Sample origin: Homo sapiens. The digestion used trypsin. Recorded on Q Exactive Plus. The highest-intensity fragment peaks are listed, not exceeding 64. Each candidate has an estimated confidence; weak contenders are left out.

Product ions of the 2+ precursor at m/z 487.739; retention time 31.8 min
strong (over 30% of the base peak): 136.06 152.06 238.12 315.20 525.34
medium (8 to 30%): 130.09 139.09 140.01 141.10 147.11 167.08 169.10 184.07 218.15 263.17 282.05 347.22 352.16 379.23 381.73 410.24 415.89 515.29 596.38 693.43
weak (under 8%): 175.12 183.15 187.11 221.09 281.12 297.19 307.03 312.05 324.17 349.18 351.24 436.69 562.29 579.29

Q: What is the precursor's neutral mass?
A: Multiplying (m/z − 1.00728) by 2 gives a neutral mass of 973.463 Da.

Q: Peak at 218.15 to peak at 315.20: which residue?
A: The separation is 97.05, consistent with proline (P) at residue mass 97.05.

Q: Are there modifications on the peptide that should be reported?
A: Yes, report phosphorylation on S3.

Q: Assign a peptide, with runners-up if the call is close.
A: GGS(+79.97)PAPLPAK
Confidence in the match: 0.99

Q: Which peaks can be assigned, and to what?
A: y1 = 147.11, y2 = 218.15, y3 = 315.20, y5 = 525.34, y5^2 = 263.17, y6 = 596.38, y7 = 693.43, y7^2 = 347.22, b3 = 282.05, y1-NH3 = 130.09, y3-H2O = 297.19, y8-H3PO4^2 = 381.73, y9-H3PO4^2 = 410.24, b3-H3PO4 = 184.07, b4-H3PO4 = 281.12, b5-H3PO4 = 352.16, b7-H3PO4 = 562.29, internal PA-CO = 141.10, internal PA = 169.10, internal PAPL = 379.23

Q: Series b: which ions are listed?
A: b3.

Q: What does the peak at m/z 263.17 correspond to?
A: The peak at m/z 263.17 is assigned to y5^2, which represents the last 5 residues (PLPAK), charge 2+.